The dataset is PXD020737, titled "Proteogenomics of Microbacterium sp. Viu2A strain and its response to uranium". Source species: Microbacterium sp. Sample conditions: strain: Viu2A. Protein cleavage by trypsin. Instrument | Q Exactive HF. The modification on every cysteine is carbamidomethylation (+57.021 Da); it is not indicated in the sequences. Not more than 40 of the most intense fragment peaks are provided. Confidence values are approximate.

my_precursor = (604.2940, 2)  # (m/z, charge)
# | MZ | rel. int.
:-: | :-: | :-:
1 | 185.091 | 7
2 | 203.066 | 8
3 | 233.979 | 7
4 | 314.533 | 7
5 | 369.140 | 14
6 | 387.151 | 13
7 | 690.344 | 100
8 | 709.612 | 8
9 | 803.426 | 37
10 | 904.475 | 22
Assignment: SDTTLSPETTR
Conf.: probable
Could also be: none found
Elemental formula: C48H82N14O22
Precursor mass error: +0.5 ppm
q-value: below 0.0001
Protein: Iron-sulfur cluster insertion protein ErpA (erpA, A0ACD4BA84)
Residues: 2-12
Neutral mass: 1206.573 Da
Ions assigned: 690.344 [y6] | 803.426 [y7] | 904.475 [y8] | 203.066 [b2] | 387.151 [b4-H2O] | 185.091 [int. SP]